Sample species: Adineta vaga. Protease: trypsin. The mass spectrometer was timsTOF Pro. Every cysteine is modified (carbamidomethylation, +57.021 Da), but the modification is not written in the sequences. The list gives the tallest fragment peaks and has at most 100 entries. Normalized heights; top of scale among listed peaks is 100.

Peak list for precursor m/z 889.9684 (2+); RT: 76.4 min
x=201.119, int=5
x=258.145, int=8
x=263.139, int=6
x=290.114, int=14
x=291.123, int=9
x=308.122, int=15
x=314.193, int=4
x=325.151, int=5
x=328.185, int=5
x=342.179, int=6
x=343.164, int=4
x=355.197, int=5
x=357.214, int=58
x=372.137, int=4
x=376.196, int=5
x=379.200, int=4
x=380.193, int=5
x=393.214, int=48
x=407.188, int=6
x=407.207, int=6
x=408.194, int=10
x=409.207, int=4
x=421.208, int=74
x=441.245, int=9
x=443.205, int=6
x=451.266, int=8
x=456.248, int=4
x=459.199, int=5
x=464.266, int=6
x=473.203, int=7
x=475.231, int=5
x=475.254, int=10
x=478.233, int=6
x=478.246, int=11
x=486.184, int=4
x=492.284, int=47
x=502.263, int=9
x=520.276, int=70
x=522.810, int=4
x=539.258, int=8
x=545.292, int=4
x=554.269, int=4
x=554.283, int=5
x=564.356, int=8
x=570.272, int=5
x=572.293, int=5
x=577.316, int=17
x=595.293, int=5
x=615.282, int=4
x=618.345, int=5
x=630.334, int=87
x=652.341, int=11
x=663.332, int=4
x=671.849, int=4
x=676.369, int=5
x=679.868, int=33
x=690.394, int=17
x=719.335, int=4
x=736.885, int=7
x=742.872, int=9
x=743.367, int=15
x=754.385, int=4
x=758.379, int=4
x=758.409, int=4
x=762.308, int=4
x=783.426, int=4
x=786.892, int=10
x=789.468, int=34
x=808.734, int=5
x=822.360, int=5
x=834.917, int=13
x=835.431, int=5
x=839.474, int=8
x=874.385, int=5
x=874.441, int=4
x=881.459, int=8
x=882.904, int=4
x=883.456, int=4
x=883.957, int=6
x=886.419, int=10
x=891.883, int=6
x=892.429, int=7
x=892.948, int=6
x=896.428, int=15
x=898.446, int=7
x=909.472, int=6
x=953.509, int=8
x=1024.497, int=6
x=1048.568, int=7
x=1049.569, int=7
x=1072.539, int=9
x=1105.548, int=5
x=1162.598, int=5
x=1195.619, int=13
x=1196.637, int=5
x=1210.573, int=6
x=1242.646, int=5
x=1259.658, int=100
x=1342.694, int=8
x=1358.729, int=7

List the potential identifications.
YSGLVPNCVVIVATMR
Conf.: 0.99

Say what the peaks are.
- 258.15: internal SGL
- 290.11: b3-H2O
- 308.12: b3
- 357.21: internal SGLV
- 393.21: a4
- 407.21: y3
- 421.21: b4
- 478.25: y4
- 492.28: a5
- 502.26: b5-H2O
- 520.28: b5
- 570.27: internal PNCVV
- 577.32: y5
- 630.33: y11(2+)
- 679.87: y12(2+)
- 690.39: y6
- 789.47: y7
- 874.39: b8-NH3
- 881.46: p-NH3(2+)
- 1048.57: y9
- 1049.57: y9+i
- 1162.60: y10
- 1242.65: y11-NH3
- 1259.66: y11
- 1358.73: y12

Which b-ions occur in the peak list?
b3, b4 and b5.